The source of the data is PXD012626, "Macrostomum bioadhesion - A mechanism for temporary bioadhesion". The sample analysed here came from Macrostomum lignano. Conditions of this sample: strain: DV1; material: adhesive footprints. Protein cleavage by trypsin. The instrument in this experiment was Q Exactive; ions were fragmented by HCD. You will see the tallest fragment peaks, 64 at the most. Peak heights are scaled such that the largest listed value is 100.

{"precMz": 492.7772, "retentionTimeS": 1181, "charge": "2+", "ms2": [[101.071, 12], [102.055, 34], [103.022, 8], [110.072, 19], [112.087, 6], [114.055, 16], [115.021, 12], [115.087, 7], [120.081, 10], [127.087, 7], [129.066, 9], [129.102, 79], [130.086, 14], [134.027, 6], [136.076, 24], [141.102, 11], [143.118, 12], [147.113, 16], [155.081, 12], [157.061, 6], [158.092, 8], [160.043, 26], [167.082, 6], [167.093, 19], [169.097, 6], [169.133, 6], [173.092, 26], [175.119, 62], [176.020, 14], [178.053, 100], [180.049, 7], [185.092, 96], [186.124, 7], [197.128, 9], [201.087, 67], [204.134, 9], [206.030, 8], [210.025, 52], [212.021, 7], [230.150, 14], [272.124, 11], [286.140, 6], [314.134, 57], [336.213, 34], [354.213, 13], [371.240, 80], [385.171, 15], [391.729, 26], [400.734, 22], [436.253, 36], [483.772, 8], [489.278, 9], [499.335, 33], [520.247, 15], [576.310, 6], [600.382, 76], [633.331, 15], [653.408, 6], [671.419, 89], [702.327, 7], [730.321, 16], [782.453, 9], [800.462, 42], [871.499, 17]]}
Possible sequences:
  [+42.0106]-AAEATKPVR | confident
Modifications: acetylation on the N-terminus; Elemental formula: C42H73N13O14; Theoretical neutral mass: 983.5400 Da; Share of listed intensity explained: 62%; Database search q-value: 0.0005; Order not shown by the fragments: P7-V8
Labelled peaks: 102.055 = immonium E; 112.087 = immonium R-NH3; 114.055 = b1; 155.081 = internal AT-H2O; 158.092 = y1-NH3; 167.082 = b2-H2O; 169.133 = internal PV-CO; 173.092 = internal AT; 175.119 = y1; 185.092 = b2; 197.128 = internal PV; 201.087 = internal AE; 230.150 = internal TK; 272.124 = internal AEA; 286.140 = a3; 314.134 = b3; 336.213 = y6²⁺; 354.213 = y3-NH3; 371.240 = y3; 385.171 = b4; 391.729 = y7-H2O²⁺; 400.734 = y7²⁺; 436.253 = y8²⁺; 483.772 = parent-H2O²⁺; 499.335 = y4; 600.382 = y5; 653.408 = y6-H2O; 671.419 = y6; 782.453 = y7-H2O; 800.462 = y7; 871.499 = y8